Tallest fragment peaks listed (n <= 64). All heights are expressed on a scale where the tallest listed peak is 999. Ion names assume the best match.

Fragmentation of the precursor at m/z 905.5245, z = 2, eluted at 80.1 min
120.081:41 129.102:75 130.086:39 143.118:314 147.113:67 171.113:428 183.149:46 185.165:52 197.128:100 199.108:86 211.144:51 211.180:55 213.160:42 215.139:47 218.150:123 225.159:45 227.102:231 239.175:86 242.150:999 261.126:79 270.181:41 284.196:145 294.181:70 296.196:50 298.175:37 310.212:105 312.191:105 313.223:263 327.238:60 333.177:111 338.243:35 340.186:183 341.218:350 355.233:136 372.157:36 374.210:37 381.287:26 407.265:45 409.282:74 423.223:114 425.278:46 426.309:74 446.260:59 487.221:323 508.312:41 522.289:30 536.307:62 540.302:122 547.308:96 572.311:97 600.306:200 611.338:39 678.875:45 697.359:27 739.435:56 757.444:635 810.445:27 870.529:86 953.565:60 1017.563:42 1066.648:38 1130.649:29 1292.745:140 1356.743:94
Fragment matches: 147.113 [y1] | 218.150 [y2] | 333.177 [y3] | 446.260 [y4] | 547.308 [y5] | 757.444 [y7] | 870.529 [y8] | 1017.563 [y9] | 1130.649 [y10] | 1356.743 [y12] | 678.875 [y12 2+] | 171.113 [b2] | 242.150 [b3] | 341.218 [b4] | 129.102 [y1-H2O] | 130.086 [y1-NH3] | 739.435 [y7-H2O] | 953.565 [y9-CH4SO] | 1066.648 [y10-CH4SO] | 1292.745 [y12-CH4SO] | 143.118 [a2] | 313.223 [a4] | 183.149 [LP-CO internal] | 185.165 [VL-CO internal] | 197.128 [LT-H2O internal] | 199.108 [PE-CO internal] | 211.144 [LP internal] | 213.160 [VL internal] | 215.139 [LT internal] | 227.102 [PE internal] | 261.126 [IM(+15.99) internal] | 284.196 [IAV internal] | 294.181 [PLT-H2O internal] | 310.212 [VLP internal] | 312.191 [PLT internal] | 340.186 [LPE internal] | 374.210 [IM(+15.99)I internal] | 425.278 [IPLT internal] | 487.221 [PEIM(+15.99) internal] | 540.302 [PLTID internal] | 600.306 [PEIM(+15.99)I internal] | 611.338 [PLTIDA internal] | 697.359 [PEIM(+15.99)IP internal]
Top hit: GIAVLPEIM(+15.99)IPLTIDAK, 99%
Modifications: oxidation on M9 | Precursor mass error: +1.3 ppm | Cleavages seen: 13 of 16 | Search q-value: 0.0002 | Precursor neutral mass: 1809.034 Da | Residues the ladder does not order: G1-I2, P6-E7, P11-L12

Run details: Sample species: Treponema denticola ATCC 35405. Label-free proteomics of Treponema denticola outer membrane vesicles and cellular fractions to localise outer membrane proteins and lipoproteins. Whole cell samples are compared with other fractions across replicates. The sample: strain: ATCC 35405. The protein sample was treated with trypsin for digestion. Which instrument? Q Exactive.